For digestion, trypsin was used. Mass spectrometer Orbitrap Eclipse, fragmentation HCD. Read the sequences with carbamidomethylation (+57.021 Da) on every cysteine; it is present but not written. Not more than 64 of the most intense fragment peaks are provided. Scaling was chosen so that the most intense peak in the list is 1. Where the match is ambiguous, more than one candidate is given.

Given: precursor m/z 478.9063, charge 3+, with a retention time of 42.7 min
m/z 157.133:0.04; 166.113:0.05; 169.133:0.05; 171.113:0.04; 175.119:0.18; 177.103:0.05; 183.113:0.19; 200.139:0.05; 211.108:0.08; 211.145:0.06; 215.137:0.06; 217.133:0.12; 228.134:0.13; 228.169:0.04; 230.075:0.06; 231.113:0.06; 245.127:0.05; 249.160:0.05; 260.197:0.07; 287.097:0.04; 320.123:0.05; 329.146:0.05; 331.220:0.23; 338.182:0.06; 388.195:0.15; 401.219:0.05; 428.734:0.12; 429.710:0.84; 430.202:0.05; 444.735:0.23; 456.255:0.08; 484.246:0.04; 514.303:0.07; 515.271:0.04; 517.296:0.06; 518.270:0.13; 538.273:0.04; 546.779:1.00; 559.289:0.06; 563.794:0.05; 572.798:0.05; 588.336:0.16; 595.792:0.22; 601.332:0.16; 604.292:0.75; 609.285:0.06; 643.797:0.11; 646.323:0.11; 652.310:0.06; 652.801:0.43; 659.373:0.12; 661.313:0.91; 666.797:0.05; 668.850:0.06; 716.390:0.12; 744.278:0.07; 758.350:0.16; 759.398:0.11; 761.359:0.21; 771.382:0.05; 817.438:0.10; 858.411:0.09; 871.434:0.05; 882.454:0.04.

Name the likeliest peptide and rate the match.
LNDGFISQNDRR
Confidence: firm
Other candidates: -

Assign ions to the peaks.
175.119 → y1
331.220 → y2
166.113 → y2(2+)
388.195 → y6(2+)
444.735 → y7(2+)
518.270 → y8(2+)
546.779 → y9(2+)
604.292 → y10(2+)
661.313 → y11(2+)
228.134 → b2
758.350 → y6-NH3
871.434 → y7-NH3
538.273 → y9-NH3(2+)
652.310 → y11-H2O(2+)
652.801 → y11-NH3(2+)
211.108 → b2-NH3
200.139 → a2
230.075 → int ND
287.097 → int NDG
320.123 → int DGF
Likely also present: VKPFM(ox)TGAAEQIK/3 at m/z 479.26, with b2 228.169, y2 260.197, y4 517.296, y5 588.336, y6 659.373, y7 716.390, y8 817.438